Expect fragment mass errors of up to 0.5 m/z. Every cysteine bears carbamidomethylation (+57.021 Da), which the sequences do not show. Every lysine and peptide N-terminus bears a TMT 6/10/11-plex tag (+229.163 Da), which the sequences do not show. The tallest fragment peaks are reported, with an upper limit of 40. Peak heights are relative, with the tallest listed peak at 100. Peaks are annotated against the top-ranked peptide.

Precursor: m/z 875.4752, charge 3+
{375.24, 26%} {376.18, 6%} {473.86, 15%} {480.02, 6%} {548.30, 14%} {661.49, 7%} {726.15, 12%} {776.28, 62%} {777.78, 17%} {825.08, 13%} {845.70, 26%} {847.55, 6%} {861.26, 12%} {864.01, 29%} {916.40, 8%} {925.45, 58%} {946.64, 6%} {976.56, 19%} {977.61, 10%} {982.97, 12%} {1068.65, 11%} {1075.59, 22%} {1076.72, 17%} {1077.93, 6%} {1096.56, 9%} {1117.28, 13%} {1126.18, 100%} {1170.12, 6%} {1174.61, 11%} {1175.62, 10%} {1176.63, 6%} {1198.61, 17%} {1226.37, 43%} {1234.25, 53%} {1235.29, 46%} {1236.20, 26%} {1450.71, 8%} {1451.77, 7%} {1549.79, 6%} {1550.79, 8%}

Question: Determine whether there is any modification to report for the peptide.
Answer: No modification to report.

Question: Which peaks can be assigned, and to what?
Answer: y3 at 375.24; y5 at 847.55; y6 at 946.64; y6++ at 473.86; y10 at 1450.71; y10++ at 726.15; y12++ at 825.08; y14++ at 925.45; y15++ at 982.97; y17++ at 1096.56; b3 at 548.30; b4 at 661.49; b5 at 776.28; b7 at 976.56; b9 at 1174.61; y7 or b8 at 1075.59; y3 13C at 376.18; b7 13C at 977.61; y10 13C at 1451.77

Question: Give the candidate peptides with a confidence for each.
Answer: GFNIDSLVVCNTEVKDLSR
Certainty: very high, 99%

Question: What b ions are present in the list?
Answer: b3, b4, b5, b7 and b9.

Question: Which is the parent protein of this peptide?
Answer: Acetolactate synthase small subunit, mitochondrial (ILV6, P25605), residues 102 to 120.

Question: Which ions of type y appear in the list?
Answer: y3, y5, y6, y10, y12, y14, y15 and y17.